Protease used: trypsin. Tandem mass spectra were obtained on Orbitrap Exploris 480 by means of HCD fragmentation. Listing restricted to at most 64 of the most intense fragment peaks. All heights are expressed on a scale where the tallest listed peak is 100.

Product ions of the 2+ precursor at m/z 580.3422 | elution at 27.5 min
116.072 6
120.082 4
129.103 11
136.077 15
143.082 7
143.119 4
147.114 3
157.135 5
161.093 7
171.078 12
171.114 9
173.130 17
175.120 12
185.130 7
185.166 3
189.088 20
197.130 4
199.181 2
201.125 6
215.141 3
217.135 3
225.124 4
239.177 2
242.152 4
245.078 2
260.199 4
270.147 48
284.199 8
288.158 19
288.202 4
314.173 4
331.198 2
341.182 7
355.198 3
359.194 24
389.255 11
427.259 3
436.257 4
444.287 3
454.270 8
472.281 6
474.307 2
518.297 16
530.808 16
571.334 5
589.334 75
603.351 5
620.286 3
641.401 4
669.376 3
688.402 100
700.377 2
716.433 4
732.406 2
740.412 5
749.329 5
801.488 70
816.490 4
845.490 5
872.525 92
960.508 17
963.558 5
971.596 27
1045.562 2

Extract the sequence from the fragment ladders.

The precursor's neutral mass is 1158.670 Da, given m/z 580.3422 and charge 2+.

The y ions, taken from the C-terminus, build up from water plus a proton (19.018):
y1 175.120: +156.102 = R
y2 288.202: +113.082 = L/I
y3 389.255: +101.053 = T
y4 518.297: +129.042 = E
y5 589.334: +71.037 = A
y6 688.402: +99.068 = V
y7 801.488: +113.086 = L/I
y8 872.525: +71.037 = A
y9 971.596: +99.071 = V
Mass difference, last y ion to MH+: 188.08 = a gap that may be G + M, or S + T (this step gives no order)

b-ion series, N-terminus onward, starting at 1.007 (a proton):
b2 189.088: +188.081 = a gap that may be G + M, or S + T (this step gives no order)
b3 288.158: +99.070 = V
b4 359.194: +71.036 = A
b5 472.281: +113.087 = L/I

These steps get as far as {188.081}VALVAETLR, leaving the gaps open. L is written for L/I.

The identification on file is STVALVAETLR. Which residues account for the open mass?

The gap of 188.081 is ST, calculated 188.080.
Whole peptide: calculated 1158.661 Da, measured 1158.670.

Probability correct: 99%
Fragment ions: 688.402 (y6), 872.525 (y8), 589.334 (y5), 801.488 (y7), 270.147 (b3-18), 971.596 (y9), 359.194 (b4), 189.088 (b2), 288.158 (b3), 518.297 (y4), 175.120 (y1), 171.078 (b2-18), 389.255 (y3), 171.114 (int(VA)), 454.270 (b5-18), 284.199 (int(VAL)), 341.182 (b4-18), 161.093 (a2), 185.130 (int(AL)), 472.281 (b5), 571.334 (precursor-18^2+), 157.135 (int(AL-28)), 288.202 (y2), 143.119 (int(VA-28)), 197.130 (int(TL-18)), 215.141 (int(TL)), 444.287 (a5), 331.198 (a4)
Likely interfering peptide: SIDELELSVR [z=2] - 201.125 (b2), 474.307 (y4), 603.351 (y5), 716.433 (y6), 960.508 (y8)